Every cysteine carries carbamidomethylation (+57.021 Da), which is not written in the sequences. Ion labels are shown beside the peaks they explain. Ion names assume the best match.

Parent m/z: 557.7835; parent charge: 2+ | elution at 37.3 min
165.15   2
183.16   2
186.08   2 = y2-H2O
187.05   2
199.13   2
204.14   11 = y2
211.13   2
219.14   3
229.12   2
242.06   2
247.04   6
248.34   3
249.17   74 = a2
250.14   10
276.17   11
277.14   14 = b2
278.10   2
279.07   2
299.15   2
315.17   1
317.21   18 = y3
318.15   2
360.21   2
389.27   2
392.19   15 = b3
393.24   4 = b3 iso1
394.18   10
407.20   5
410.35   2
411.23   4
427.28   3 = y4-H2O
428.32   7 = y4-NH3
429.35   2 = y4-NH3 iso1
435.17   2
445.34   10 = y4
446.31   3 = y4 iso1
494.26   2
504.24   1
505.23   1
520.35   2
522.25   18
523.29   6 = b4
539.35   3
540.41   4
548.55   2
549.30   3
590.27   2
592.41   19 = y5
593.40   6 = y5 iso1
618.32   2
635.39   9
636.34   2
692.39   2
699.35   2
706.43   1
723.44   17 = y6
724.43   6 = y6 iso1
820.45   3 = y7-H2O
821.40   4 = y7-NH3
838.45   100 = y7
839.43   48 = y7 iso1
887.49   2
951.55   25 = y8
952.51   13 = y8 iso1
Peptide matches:
  YLDMFQIGK	almost certain, 99%
PTMs: none
Elemental formula: C52H79N11O14S
Calculated monoisotopic mass: 1113.5529 Da
Precursor error: -0.4 ppm
Share of listed intensity explained: 75%
Bond coverage: 7 of 8
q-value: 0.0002

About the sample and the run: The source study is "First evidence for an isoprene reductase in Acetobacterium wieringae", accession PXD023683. Recorded for this sample: organism: enrichment culture (Acetobacterium wieringae and Comamonas sp.); material: cells; medium: H2/bicarbonate minimal medium; treatment: isoprene; time: 10 days. Proteolytic enzyme: trypsin. MS2 spectra: HCD, acquired on Orbitrap Fusion Lumos. Fragments were measured at unit resolution, so match them within 0.5 m/z.